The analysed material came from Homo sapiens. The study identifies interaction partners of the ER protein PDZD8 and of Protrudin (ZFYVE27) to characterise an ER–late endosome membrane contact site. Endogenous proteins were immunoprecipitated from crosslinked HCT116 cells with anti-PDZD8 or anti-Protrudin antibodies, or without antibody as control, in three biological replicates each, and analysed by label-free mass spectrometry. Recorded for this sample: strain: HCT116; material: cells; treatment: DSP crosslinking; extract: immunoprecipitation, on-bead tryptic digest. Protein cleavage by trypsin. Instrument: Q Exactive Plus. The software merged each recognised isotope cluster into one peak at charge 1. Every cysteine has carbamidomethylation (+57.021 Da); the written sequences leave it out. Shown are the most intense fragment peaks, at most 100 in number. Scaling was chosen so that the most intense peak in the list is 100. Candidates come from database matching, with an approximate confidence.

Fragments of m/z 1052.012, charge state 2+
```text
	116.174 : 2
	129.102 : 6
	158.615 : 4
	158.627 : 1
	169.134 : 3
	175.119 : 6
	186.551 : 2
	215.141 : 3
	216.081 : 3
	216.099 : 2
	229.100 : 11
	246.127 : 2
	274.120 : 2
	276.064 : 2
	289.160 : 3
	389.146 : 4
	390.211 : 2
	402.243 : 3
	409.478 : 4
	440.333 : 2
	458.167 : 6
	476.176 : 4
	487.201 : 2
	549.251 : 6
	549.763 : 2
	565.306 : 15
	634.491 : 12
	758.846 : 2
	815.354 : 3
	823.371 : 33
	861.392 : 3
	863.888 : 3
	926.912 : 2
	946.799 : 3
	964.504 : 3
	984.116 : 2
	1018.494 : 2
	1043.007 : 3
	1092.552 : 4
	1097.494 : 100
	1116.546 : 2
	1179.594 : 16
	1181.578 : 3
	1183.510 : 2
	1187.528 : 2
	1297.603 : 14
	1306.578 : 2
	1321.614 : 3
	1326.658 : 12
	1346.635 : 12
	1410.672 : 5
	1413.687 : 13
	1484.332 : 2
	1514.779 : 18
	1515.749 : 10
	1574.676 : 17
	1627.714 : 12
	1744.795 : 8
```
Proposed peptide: LCDSLTSFSQNATLYLNR
Certainty: firm
Theoretical neutral mass: 2102.0103 Da
Intensity explained: 27%
Bonds covered: 13 of 17
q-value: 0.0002
From protein: Gem-associated protein 4 (GEMIN4, P57678)
Protein positions: 348-365
Measured neutral mass: 2102.009 Da
Annotation:
ion	m/z
y13	1514.779
y10	1179.594
y4	565.306
y12	1413.687
y11	1326.658
y1	175.119
b4-H2O	458.167
b4	476.176
y9	1092.552
b3	389.146
y8	964.504
y3	402.243
y2	289.160
prec-H2O^2	1043.007
b12-H2O	1306.578
b2	274.120
a2	246.127